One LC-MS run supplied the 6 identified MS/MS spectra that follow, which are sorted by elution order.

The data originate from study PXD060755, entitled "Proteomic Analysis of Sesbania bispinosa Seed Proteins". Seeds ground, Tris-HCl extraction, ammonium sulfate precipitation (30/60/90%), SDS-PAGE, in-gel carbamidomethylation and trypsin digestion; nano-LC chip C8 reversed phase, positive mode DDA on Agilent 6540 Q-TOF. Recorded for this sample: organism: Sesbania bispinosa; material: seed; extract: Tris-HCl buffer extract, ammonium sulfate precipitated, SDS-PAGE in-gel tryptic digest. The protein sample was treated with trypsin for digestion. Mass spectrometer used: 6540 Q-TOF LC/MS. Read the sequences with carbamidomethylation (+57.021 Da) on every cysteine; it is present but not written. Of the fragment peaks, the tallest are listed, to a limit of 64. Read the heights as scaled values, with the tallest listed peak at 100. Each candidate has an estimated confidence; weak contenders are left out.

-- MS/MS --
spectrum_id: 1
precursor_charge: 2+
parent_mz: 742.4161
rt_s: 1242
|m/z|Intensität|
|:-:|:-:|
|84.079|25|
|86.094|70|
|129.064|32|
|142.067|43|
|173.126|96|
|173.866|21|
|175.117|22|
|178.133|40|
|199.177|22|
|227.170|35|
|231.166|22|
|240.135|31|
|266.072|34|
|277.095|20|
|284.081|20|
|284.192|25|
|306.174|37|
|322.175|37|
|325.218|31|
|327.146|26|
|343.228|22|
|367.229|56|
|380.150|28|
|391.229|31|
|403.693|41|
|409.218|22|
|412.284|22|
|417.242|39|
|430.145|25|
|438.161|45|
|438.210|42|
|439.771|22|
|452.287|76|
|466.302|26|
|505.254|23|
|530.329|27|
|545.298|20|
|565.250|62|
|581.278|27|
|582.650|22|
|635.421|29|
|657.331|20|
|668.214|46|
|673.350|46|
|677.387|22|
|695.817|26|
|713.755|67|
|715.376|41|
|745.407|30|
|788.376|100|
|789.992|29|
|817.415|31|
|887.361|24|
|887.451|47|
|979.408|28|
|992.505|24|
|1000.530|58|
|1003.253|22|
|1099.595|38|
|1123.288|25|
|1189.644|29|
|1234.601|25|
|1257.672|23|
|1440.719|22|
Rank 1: LLGTVLVDQDAALR (good, 90%)
Monoisotopic mass: 1482.8406 Da | Measured neutral mass: 1482.818 Da | Order not shown by the fragments: D10-L13
Interpreted peaks:
  86.094 imm. L/I
  175.117 y1
  199.177 a2
  227.170 b2
  284.192 b3
  367.229 b4-H2O
  430.145 internal DQDA
  466.302 b5-H2O
  545.298 y5
  673.350 y6
  788.376 y7
  887.451 y8
  1000.530 y9
  1099.595 y10
  1257.672 y12

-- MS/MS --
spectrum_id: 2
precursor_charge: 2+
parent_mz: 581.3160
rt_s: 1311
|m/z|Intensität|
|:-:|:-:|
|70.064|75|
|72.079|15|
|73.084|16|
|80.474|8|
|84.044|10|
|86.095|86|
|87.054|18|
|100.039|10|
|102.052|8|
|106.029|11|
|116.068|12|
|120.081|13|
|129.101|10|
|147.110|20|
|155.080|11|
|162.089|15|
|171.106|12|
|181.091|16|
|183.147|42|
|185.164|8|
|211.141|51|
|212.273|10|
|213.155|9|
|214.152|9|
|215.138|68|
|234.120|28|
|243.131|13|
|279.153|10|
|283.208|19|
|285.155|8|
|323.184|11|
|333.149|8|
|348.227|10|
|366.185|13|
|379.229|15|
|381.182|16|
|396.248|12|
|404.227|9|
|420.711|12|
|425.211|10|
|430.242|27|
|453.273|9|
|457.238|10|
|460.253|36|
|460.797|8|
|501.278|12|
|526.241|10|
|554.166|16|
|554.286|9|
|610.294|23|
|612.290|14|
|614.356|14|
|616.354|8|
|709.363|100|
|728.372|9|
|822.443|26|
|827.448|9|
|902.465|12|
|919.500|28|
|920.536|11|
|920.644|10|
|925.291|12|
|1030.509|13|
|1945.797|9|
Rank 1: LEPLVANFMK (good, 95%)
Monoisotopic mass: 1160.6264 Da | Measured neutral mass: 1160.617 Da | Order not shown by the fragments: L1-E2, A6-N7, F8-M9
Interpreted peaks:
  70.064 imm. P
  72.079 imm. V
  84.044 imm. E-H2O
  86.095 imm. L/I
  87.054 imm. N
  102.052 imm. E
  120.081 imm. F
  129.101 y1-H2O
  147.110 y1
  183.147 internal PL-CO
  185.164 internal LV-CO
  211.141 internal PL
  213.155 internal LV
  215.138 a2
  243.131 b2
  285.155 internal VAN
  333.149 internal ANF
  425.211 y3
  453.273 b4
  460.253 y8²⁺
  610.294 y5
  709.363 y6
  822.443 y7
  902.465 y8-NH3
  919.500 y8

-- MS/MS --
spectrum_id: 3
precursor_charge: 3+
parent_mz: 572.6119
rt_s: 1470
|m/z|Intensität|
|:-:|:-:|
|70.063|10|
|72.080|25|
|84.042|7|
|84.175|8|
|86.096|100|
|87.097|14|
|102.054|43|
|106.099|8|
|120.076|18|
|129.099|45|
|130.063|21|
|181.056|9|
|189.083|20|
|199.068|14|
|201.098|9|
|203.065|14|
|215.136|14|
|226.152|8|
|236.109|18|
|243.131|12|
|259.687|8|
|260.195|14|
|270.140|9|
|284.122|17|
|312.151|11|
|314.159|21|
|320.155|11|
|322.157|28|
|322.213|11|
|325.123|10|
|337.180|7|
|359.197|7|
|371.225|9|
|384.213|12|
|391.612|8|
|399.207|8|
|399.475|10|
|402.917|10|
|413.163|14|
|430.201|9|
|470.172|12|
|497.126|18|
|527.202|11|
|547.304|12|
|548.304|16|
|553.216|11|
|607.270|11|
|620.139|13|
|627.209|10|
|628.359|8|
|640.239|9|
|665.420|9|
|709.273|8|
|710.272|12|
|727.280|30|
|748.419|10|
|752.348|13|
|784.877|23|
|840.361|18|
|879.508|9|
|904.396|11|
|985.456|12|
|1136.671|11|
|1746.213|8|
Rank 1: QDPGEEAIESLSAELK (good, 90%)
Monoisotopic mass: 1714.8261 Da | Measured neutral mass: 1714.814 Da | Order not shown by the fragments: Q1-E5, E6-A7, E9-L11, S12-E14, L15-K16
Interpreted peaks:
  70.063 imm. P
  84.042 imm. E-H2O
  86.096 imm. L/I
  102.054 imm. E
  129.099 y1-H2O
  260.195 y2
  284.122 internal PGE
  371.225 y3-H2O
  413.163 internal PGEE
  527.202 b5
  547.304 y5
  709.273 b7-H2O
  727.280 b7
  840.361 b8

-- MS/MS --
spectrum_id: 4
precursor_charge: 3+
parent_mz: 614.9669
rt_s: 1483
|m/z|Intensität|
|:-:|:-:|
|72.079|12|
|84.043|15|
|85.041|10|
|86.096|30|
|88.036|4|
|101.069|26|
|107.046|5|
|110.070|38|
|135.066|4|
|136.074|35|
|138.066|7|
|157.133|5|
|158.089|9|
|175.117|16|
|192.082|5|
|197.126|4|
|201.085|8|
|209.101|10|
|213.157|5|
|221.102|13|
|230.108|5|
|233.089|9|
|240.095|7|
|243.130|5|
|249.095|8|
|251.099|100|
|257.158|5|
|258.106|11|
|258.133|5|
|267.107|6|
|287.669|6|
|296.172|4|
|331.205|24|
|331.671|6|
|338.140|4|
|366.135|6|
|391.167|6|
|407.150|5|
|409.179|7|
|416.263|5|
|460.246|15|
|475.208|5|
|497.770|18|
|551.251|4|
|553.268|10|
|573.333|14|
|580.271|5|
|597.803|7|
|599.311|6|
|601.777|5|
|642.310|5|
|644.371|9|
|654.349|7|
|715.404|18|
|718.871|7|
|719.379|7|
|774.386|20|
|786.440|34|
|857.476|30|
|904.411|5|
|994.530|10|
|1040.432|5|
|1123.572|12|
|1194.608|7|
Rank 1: DYQEIAEHAAAALEGVR (firm, 99%)
Monoisotopic mass: 1841.8908 Da | Measured neutral mass: 1841.879 Da | Order not shown by the fragments: D1-Q3, G15-V16
Interpreted peaks:
  72.079 imm. V
  84.043 imm. E-H2O
  86.096 imm. L/I
  88.036 a1
  101.069 imm. Q
  110.070 imm. H
  136.074 imm. Y
  158.089 y1-NH3
  175.117 y1
  201.085 internal AE
  209.101 internal HA
  230.108 internal QE-CO
  240.095 internal QE-H2O
  243.130 internal EI
  249.095 internal EH-H2O
  251.099 a2
  257.158 y2-NH3
  258.106 internal QE
  267.107 internal EH
  331.205 y3
  338.140 internal AEH
  407.150 b3
  409.179 internal AEHA
  460.246 y4
  497.770 y10²⁺
  573.333 y5
  597.803 y12²⁺
  644.371 y6
  654.349 y13²⁺
  715.404 y7
  718.871 y14²⁺
  719.379 y14²⁺ iso1
  774.386 y15-NH3²⁺
  786.440 y8
  857.476 y9
  994.530 y10
  1040.432 b9-NH3
  1123.572 y11
  1194.608 y12

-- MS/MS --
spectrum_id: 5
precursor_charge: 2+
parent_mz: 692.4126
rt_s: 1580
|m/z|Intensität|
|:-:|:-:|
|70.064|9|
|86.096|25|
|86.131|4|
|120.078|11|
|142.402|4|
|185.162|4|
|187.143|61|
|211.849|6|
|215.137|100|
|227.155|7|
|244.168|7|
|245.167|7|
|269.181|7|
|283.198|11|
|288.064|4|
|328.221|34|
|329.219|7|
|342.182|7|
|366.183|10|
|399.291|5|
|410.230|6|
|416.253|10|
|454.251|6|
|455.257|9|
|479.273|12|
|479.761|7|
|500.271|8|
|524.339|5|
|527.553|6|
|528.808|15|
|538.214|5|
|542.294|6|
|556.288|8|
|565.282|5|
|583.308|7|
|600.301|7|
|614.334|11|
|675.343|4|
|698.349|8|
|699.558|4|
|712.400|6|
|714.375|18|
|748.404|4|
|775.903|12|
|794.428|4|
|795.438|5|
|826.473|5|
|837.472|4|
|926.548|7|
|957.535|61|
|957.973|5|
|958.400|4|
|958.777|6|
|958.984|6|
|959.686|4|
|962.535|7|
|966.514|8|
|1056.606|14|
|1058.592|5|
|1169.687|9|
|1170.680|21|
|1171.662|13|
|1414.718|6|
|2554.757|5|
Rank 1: TLIVPLMLSATPK (good, 90%)
Monoisotopic mass: 1382.8207 Da | Measured neutral mass: 1382.811 Da | Order not shown by the fragments: T1-L2, L6-S9, A10-T11, P12-K13
Interpreted peaks:
  70.064 imm. P
  86.096 imm. L/I
  187.143 a2
  215.137 b2
  244.168 y2
  328.221 b3
  329.219 b3 iso1
  342.182 internal PLM
  416.253 y4
  479.273 y9²⁺
  524.339 b5
  528.808 y10²⁺
  542.294 internal PLMLS
  957.535 y9
  1056.606 y10
  1169.687 y11

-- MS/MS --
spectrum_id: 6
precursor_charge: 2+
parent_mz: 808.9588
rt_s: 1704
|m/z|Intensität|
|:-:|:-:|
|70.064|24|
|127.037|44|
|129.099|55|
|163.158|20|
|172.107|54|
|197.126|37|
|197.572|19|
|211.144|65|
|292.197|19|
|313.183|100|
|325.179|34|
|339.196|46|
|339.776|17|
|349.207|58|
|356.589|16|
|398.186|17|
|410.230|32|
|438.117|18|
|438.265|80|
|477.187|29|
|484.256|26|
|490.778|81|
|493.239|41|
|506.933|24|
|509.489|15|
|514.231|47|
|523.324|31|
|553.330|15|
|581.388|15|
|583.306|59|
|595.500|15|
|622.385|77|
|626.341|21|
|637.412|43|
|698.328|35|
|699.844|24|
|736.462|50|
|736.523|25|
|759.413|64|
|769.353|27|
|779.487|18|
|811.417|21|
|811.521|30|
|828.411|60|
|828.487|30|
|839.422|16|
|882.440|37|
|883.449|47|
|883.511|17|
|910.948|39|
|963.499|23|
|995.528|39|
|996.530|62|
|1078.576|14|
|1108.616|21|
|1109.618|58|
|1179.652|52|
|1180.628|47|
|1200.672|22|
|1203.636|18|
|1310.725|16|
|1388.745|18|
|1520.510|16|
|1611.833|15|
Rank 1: VPLQAILLADSFTTK (firm, 99%)
Monoisotopic mass: 1615.9185 Da | Measured neutral mass: 1615.903 Da | Order not shown by the fragments: L3-Q4, S11-F12, T13-K15
Interpreted peaks:
  70.064 imm. P
  129.099 y1-H2O
  197.126 b2
  292.197 b3-H2O
  313.183 internal LQA
  339.196 internal PLQ
  349.207 y3
  410.230 internal PLQA
  438.265 b4
  523.324 internal PLQAI
  583.306 y5
  622.385 b6
  698.328 y6
  759.413 y14²⁺
  769.353 y7
  882.440 y8
  995.528 y9
  1108.616 y10
  1179.652 y11